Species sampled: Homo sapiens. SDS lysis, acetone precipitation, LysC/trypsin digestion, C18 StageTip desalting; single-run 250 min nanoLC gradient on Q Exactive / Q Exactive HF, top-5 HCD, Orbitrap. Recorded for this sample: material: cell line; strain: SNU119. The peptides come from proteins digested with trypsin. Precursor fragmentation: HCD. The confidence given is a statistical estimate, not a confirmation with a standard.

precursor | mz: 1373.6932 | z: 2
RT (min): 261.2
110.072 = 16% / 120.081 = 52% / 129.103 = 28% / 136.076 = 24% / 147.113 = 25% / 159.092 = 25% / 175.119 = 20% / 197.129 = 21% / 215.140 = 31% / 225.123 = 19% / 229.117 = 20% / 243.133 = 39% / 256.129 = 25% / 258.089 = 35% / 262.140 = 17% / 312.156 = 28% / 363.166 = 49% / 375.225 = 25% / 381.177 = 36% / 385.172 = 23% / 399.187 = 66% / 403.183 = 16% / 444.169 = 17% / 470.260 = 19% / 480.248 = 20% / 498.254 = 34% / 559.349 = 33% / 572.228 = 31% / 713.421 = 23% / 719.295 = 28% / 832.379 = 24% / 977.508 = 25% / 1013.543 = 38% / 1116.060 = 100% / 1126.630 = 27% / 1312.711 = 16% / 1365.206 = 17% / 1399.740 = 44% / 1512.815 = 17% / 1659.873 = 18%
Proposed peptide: EISSVPC[Carbamidomethyl]WQFISWISHMVALLDK
Assignment confidence: very strong, 99%
Close rivals: none
Formula: C127H192N30O34S2; Theoretical neutral mass: 2745.3659 Da; Precursor error: +2.2 ppm; Explained intensity: 75%; Species: Homo sapiens; Neutral mass: 2745.372 Da; Residues the ladder does not order: E1-I2, S3-V5, P6-Q9, S15-V18, A19-L20
Explained peaks: 1116.06: y18++ | 399.19: b4-H2O+ | 120.08: imm F | 1399.74: y12+ | 243.13: b2+ | 1013.54: y9+ | 258.09: int PC[Carbamidomethyl] | 498.25: b5-H2O+ | 559.35: y5+ | 572.23: int PC[Carbamidomethyl]WQ | 215.14: a2+ | 129.10: y1-H2O+ | 719.30: int PC[Carbamidomethyl]WQF | 312.16: b3-H2O+ | 1126.63: y10+ | 147.11: y1+ | 159.09: imm W | 375.23: y3+ | 832.38: int PC[Carbamidomethyl]WQFI | 197.13: int VP | 229.12: int LD | 225.12: b2-H2O+ | 1659.87: y14+ | 262.14: y2+ | 1512.82: y13+ | 444.17: int PC[Carbamidomethyl]W | 110.07: imm H | 1312.71: y11+